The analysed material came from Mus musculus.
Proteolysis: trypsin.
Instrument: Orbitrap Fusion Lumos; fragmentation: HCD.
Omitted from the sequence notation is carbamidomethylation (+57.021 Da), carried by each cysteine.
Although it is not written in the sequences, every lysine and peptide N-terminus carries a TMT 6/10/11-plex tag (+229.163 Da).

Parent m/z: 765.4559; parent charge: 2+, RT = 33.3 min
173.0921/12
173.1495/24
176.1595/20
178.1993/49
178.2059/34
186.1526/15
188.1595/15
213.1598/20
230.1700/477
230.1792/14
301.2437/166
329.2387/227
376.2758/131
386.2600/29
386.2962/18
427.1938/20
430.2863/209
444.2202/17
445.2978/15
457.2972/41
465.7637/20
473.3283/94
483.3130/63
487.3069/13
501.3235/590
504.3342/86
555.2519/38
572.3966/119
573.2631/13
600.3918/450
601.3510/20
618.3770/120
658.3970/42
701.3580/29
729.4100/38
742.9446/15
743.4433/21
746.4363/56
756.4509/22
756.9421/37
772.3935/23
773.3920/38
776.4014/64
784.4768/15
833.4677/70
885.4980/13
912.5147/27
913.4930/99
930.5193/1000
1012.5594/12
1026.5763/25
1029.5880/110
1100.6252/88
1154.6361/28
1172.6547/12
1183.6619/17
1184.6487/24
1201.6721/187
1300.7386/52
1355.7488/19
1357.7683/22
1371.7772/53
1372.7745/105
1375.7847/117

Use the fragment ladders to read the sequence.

The neutral mass calculated from the precursor m/z 765.4559 and charge 2+ is 1528.897 Da.

Start at 19.018 (water plus a proton) and follow the y series from the C-terminus:
y1 376.2758: +357.2580 = K(+229.16)
y2 504.3342: +128.0584 = Q
y3 618.3770: +114.0428 = N
y4 746.4363: +128.0593 = Q
y5 833.4677: +87.0314 = S
y6 930.5193: +97.0516 = P
y7 1029.5880: +99.0687 = V
y8 1100.6252: +71.0372 = A
y9 1201.6721: +101.0469 = T
MH+ exceeds the last y ion by 328.23, corresponding to V with the terminal +229.16

The b ions, taken from the N-terminus, build up from a proton (1.007):
b1 329.2387: +328.2314 = V with the terminal +229.16
b2 430.2863: +101.0476 = T
b3 501.3235: +71.0372 = A
b4 600.3918: +99.0683 = V
b6 784.4768: +184.0850 = maybe P + S; order not shown
b8 1026.5763: +242.0995 = maybe N + Q; order not shown
b9 1154.6361: +128.0598 = Q
Final b -> MH+ less water: 357.26 = K(+229.16)

So the match is VTAVPSQNQK, and its mass works out to 1528.898 Da.

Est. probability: 0.99
Interpreted peaks:
* 173.0921 = int. TA
* 230.1700 = cleaved tag
* 301.2437 = a(1)
* 329.2387 = b(1)
* 376.2758 = y(1)
* 427.1938 = int. PSQN
* 430.2863 = b(2)
* 465.7637 = y(6)²⁺
* 473.3283 = a(3)
* 483.3130 = b(3)-H2O
* 487.3069 = y(2)-NH3
* 501.3235 = b(3)
* 504.3342 = y(2)
* 555.2519 = int. PSQNQ
* 572.3966 = a(4)
* 600.3918 = b(4)
* 618.3770 = y(3)
* 729.4100 = y(4)-NH3
* 746.4363 = y(4)
* 756.4509 = prec-H2O²⁺
* 756.9421 = prec-NH3²⁺
* 784.4768 = b(6)
* 833.4677 = y(5)
* 912.5147 = y(6)-H2O
* 913.4930 = y(6)-NH3
* 930.5193 = y(6)
* 1012.5594 = y(7)-NH3
* 1026.5763 = b(8)
* 1029.5880 = y(7)
* 1100.6252 = y(8)
* 1154.6361 = b(9)
* 1183.6619 = y(9)-H2O
* 1184.6487 = y(9)-NH3
* 1201.6721 = y(9)